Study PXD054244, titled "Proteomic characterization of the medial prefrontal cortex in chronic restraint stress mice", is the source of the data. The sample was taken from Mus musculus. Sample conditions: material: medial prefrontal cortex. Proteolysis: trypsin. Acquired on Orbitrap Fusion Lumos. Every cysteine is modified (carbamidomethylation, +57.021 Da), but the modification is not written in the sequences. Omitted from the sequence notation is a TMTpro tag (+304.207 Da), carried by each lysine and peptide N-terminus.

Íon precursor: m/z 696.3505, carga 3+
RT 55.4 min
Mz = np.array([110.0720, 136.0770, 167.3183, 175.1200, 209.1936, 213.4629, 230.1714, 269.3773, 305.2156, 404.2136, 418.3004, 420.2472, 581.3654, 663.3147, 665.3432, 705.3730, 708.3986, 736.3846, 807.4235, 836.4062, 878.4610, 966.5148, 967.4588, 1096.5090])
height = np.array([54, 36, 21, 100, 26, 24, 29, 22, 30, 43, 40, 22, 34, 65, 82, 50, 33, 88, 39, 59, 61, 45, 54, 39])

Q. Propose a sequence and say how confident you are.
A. DTSGAAALEMMSQAMIR (99%)

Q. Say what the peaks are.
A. 175.1200 is y1; 736.3846 is b5; 665.3432 is b4; 878.4610 is b7; 836.4062 is y7; 967.4588 is y8; 705.3730 is y6; 807.4235 is b6; 1096.5090 is y9; 305.2156 is whole tag; 420.2472 is b1

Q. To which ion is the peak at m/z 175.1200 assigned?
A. m/z 175.1200 is due to y1, that is, the last residue (R), charge 1+.